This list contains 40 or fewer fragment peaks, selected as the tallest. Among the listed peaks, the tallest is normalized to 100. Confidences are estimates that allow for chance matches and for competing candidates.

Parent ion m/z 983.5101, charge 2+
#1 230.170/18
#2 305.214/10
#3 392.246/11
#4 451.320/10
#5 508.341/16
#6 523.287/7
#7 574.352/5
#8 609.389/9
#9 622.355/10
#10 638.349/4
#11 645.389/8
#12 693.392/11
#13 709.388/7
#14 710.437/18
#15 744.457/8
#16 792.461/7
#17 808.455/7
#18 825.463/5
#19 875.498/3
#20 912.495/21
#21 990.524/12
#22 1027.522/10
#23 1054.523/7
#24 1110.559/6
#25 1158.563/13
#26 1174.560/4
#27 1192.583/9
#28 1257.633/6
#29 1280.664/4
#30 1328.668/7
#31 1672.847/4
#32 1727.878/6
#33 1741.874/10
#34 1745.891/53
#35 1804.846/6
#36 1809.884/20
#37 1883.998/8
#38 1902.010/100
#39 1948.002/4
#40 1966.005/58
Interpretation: [+304.2071]-SM[+15.9949]VAVMDSDTTGK[+304.2071] [probable]
Calculated mass: 1965.0044 Da; Matched intensity: 49%; Protein match: Calpain small subunit 1 (CAPNS1, A0A9F2WEU1); Organism: Python bivittatus
Identified fragments: 451.320 = y1 | 508.341 = y2 | 609.389 = y3 | 710.437 = y4 | 825.463 = y5 | 912.495 = y6 | 1027.522 = y7 | 1158.563 = y8 | 1257.633 = y9 | 1328.668 = y10 | 392.246 = b1 | 638.349 = b3 | 709.388 = b4 | 808.455 = b5 | 1054.523 = b7 | 574.352 = b3-CH4SO | 645.389 = b4-CH4SO | 744.457 = b5-CH4SO | 875.498 = b6-CH4SO | 990.524 = b7-CH4SO | 1192.583 = b9-CH4SO | 1966.005 = parent | 305.214 = tag ion

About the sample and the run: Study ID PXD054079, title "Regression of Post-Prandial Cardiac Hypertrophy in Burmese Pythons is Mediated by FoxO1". Material from Python bivittatus was analysed. Conditions of this sample: material: heart ventricle tissue; mixed: pooled feeding timepoints (TMT multiplex). Digestion was done with trypsin. Recorded on Q Exactive HF-X. Note that fragments of known charge are reported as if singly charged.